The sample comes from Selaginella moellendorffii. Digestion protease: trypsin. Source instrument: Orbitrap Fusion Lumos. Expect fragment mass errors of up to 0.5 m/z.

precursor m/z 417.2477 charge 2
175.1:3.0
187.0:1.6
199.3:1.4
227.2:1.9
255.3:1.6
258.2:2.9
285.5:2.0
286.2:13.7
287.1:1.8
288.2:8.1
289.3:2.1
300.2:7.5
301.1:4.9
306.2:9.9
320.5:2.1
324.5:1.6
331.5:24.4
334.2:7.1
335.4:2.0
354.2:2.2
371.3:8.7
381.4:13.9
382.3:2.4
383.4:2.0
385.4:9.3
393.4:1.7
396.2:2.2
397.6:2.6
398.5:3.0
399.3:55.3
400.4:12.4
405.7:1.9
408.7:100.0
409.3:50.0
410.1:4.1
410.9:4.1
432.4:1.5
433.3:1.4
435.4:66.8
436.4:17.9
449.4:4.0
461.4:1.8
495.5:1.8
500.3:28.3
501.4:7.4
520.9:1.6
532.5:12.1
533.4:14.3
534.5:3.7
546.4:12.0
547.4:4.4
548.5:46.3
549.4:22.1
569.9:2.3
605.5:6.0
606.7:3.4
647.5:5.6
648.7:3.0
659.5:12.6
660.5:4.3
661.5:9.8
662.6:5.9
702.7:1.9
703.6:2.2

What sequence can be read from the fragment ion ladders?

Precursor m/z = 417.2477, charge = 2+, neutral mass = 832.481 Da.

Reading the y ions from the C-terminus, with water plus a proton (19.018) as the start:
y1 175.1: +156.1 = R
y2 288.2: +113.1 = L/I
y3 435.4: +147.2 = F
y4 548.5: +113.1 = L/I
y5 661.5: +113.0 = L/I
End of the y ladder to MH+: 172.0 = a mass that would fit A + T, or D + G

Beginning at a proton (1.007), read the b ions from the N-terminus:
b ion 286.2: +285.2 = a mass that would fit E + R, or V + W
b ion 399.3: +113.1 = L/I
b ion 546.4: +147.1 = F
b ion 659.5: +113.1 = L/I
Subtract the last b ion from the whole peptide (MH+, less water): 156.0 = R

From these steps alone: [gap 172.0]LLFLR. L is written for L/I.

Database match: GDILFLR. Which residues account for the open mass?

172.0 = GD (calculated 172.048)
Whole peptide: calculated 832.481 Da, measured 832.481.

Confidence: high, 95%
Fragment annotation:
| m/z | ion |
|---|---|
| 175.1 | y1 |
| 258.2 | a3 |
| 286.2 | b3 |
| 288.2 | y2 |
| 331.5 | y5(2+) |
| 371.3 | a4 |
| 381.4 | b4-H2O |
| 382.3 | b4-H2O iso1 |
| 399.3 | b4 |
| 400.4 | b4 iso1 |
| 408.7 | precursor-H2O(2+) |
| 435.4 | y3 |
| 436.4 | y3 iso1 |
| 546.4 | b5 |
| 547.4 | b5 iso1 |
| 548.5 | y4 |
| 549.4 | y4 iso1 |
| 659.5 | b6 |
| 660.5 | b6 iso1 |
| 661.5 | y5 |